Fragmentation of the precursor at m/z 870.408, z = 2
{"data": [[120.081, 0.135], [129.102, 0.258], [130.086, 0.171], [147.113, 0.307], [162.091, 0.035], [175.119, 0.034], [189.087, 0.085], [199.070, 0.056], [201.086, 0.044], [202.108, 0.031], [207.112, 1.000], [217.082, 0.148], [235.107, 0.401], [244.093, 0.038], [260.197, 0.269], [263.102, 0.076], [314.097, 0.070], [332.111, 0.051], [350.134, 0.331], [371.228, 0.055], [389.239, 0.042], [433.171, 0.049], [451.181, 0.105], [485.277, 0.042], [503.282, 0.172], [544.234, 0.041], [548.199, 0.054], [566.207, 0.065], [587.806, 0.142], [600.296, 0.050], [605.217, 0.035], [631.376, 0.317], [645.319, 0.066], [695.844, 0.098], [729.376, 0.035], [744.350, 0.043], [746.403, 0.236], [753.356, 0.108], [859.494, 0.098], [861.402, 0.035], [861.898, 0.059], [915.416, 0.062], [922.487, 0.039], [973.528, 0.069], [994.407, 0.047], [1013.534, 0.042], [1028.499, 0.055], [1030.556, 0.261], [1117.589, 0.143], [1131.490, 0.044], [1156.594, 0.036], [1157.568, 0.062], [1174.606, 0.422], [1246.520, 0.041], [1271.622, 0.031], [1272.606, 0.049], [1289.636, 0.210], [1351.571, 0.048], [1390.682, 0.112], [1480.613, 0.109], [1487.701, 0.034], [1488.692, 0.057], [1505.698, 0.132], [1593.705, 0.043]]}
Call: SFDTDGSGNIDKNELK
Conf.: 99%
Also possible: none found
Monoisotopic mass: 1738.8010 Da
Intensity explained: 91%
Bond coverage: 14 of 15
Protein match: Programmed cell death protein 6 (AaeL_AAEL005910, A0A1S4FBZ3)
Location: 83-98
Organism: Aedes aegypti
Precursor neutral mass: 1738.801 Da
Stretches of unproven order: S1-F2
Peaks accounted for:
a2 207.112
y11 1174.606
b2 235.107
b3 350.134
y5 631.376
y1 147.113
y2 260.197
y9 1030.556
y1-18 129.102
y6 746.403
y12 1289.636
y4 503.282
y1-17 130.086
internal DT 217.082
y10 1117.589
y11^2+ 587.806
imm. F 120.081
y14 1505.698
y13 1390.682
b14 1480.613
y14^2+ 753.356
b4 451.181
y13^2+ 695.844
y7 859.494
internal DT-28 189.087
internal FD 263.102
y8 973.528
y12^2+ 645.319
b5 566.207
y11-17 1157.568
precursor-17^2+ 861.898
y14-17 1488.692
internal DT-18 199.070
y3-18 371.228
b5-18 548.199
b4-18 433.171
y12-17 1272.606
b13 1351.571
b10 994.407
b15 1593.705
y14-18^2+ 744.350
y3 389.239
internal NE 244.093
y11-18 1156.594
y6-17 729.376
precursor-18^2+ 861.402
b6-18 605.217
y14-18 1487.701
y12-18 1271.622

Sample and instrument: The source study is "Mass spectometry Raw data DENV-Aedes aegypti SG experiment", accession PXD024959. Organisms in this study: Aedes aegypti and Dengue virus. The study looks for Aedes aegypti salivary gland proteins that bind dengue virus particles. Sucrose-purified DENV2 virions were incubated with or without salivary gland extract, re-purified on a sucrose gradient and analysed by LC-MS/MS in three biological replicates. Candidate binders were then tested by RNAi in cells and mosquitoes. Cleaved with trypsin.